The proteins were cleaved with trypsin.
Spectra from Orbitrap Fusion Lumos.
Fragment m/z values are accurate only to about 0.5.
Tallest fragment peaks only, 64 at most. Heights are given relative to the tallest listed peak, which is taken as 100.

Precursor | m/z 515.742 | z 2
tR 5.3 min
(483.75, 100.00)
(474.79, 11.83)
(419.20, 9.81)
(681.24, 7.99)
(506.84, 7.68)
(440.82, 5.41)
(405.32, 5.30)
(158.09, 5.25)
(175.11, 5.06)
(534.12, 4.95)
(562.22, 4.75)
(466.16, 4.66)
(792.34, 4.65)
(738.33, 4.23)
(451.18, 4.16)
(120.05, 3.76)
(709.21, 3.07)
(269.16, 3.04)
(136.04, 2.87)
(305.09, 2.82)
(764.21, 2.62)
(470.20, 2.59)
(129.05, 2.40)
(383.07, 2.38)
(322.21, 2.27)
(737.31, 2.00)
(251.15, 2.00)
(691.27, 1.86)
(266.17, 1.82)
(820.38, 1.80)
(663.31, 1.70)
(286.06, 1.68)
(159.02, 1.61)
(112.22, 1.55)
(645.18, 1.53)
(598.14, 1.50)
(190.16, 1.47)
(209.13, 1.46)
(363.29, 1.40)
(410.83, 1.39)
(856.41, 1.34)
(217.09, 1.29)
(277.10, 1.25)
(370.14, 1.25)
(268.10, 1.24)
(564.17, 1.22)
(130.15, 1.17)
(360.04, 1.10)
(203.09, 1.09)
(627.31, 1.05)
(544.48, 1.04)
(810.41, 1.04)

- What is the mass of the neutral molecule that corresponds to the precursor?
  1029.469 Da = 2 × (m/z − 1.00728).

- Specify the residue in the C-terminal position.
  Arginine, i.e. R.

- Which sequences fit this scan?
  {"ERFEM[Oxidation]FR": "99%"}

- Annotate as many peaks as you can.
  immonium F (120.05), y1-NH3 (158.09), y1 (175.11), b2-NH3 (269.16), y2-NH3 (305.09), y2 (322.21), a3 (405.32), parent-H2O 2+ (506.84), b4 (562.22), a5 (681.24), b5 (709.21)